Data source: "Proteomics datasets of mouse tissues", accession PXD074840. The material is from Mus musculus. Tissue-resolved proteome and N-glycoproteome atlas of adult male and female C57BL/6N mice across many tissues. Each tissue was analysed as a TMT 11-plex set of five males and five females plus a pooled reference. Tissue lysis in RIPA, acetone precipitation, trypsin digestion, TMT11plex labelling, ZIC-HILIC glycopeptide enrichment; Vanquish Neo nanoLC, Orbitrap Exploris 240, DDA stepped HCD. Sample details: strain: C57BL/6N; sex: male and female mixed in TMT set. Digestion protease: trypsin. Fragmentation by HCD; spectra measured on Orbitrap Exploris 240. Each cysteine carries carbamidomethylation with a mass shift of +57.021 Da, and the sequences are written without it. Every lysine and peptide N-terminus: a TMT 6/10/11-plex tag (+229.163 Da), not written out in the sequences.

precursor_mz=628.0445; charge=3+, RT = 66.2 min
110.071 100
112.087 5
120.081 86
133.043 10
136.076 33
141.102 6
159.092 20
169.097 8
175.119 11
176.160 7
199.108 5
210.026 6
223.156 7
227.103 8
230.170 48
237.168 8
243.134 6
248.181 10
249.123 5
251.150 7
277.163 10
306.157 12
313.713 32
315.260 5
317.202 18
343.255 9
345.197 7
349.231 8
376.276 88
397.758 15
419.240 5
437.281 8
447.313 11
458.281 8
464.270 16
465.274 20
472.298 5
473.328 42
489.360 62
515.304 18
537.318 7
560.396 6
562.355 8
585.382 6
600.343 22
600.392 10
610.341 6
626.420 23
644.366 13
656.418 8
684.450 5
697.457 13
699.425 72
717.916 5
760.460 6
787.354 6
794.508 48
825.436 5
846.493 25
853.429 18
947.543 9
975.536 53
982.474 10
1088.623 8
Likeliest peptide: DLGLAFEIPAHIK - 0.99
Calculated mass: 1881.1130 Da
Matched intensity: 67%
Cleavages seen: 11 of 12
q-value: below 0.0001
Neutral mass: 1881.112 Da
Fragment assignments:
m/z 110.071: imm. H
m/z 120.081: imm. F
m/z 141.102: PA-CO internal
m/z 169.097: PA internal
m/z 223.156: HI-CO internal
m/z 230.170: whole tag
m/z 243.134: EI internal
m/z 251.150: HI internal
m/z 306.157: PAH internal
m/z 313.713: y(3)++
m/z 317.202: a(1)+
m/z 345.197: b(1)+
m/z 349.231: y(4)++
m/z 376.276: y(1)+
m/z 397.758: y(5)++
m/z 419.240: IPAH internal
m/z 458.281: b(2)+
m/z 489.360: y(2)+
m/z 515.304: b(3)+
m/z 626.420: y(3)+
m/z 697.457: y(4)+
m/z 699.425: b(5)+
m/z 760.460: y(12)-H2O++
m/z 794.508: y(5)+
m/z 846.493: b(6)+
m/z 947.543: a(7)+
m/z 975.536: b(7)+
m/z 1088.623: b(8)+